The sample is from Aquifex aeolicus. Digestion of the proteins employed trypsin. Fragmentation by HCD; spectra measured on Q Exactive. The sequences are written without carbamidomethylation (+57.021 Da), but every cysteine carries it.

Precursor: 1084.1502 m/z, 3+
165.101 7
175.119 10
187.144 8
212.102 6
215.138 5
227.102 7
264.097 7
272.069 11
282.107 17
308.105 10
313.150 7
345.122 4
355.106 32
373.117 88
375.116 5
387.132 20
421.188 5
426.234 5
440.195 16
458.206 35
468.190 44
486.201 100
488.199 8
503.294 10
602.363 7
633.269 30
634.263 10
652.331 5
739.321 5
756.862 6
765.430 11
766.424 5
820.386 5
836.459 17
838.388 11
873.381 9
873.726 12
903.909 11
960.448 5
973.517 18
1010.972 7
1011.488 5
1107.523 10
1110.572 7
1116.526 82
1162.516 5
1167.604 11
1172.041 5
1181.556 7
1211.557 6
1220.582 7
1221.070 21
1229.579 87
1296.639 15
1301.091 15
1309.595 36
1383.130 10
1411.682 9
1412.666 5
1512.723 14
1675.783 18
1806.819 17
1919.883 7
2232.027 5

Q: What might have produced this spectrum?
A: (-17.03)-QCTLFCPEPNTLMYTDEGHHAYVNTLR (0.99)

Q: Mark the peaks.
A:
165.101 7 unassigned
175.119 10 y(1)
187.144 8 TL-CO internal
212.102 6 PN internal
215.138 5 TL internal
227.102 7 PE internal
264.097 7 unassigned
272.069 11 b(2)
282.107 17 unassigned
308.105 10 FC internal
313.150 7 PNT internal
345.122 4 a(3)
355.106 32 b(3)-H2O
373.117 88 b(3)
375.116 5 unassigned
387.132 20 CPE internal
421.188 5 LFC internal
426.234 5 PNTL internal
440.195 16 unassigned
458.206 35 a(4)
468.190 44 b(4)-H2O
486.201 100 b(4)
488.199 8 unassigned
503.294 10 y(4)
602.363 7 y(5)
633.269 30 b(5)
634.263 10 unassigned
652.331 5 PEPNTL internal
739.321 5 unassigned
756.862 6 y(13)^2
765.430 11 y(6)
766.424 5 unassigned
820.386 5 unassigned
836.459 17 y(7)
838.388 11 y(14)^2
873.381 9 unassigned
873.726 12 unassigned
903.909 11 y(15)^2
960.448 5 y(16)^2
973.517 18 y(8)
1010.972 7 y(17)^2
1011.488 5 unassigned
1107.523 10 y(19)-H2O^2
1110.572 7 y(9)
1116.526 82 y(19)^2
1162.516 5 unassigned
1167.604 11 y(10)
1172.041 5 y(20)-H2O^2
1181.556 7 unassigned
1211.557 6 unassigned
1220.582 7 y(21)-H2O^2
1221.070 21 y(21)-NH3^2
1229.579 87 y(21)^2
1296.639 15 y(11)
1301.091 15 y(22)-NH3^2
1309.595 36 y(22)^2
1383.130 10 y(23)^2
1411.682 9 y(12)
1412.666 5 unassigned
1512.723 14 y(13)
1675.783 18 y(14)
1806.819 17 y(15)
1919.883 7 y(16)
2232.027 5 y(19)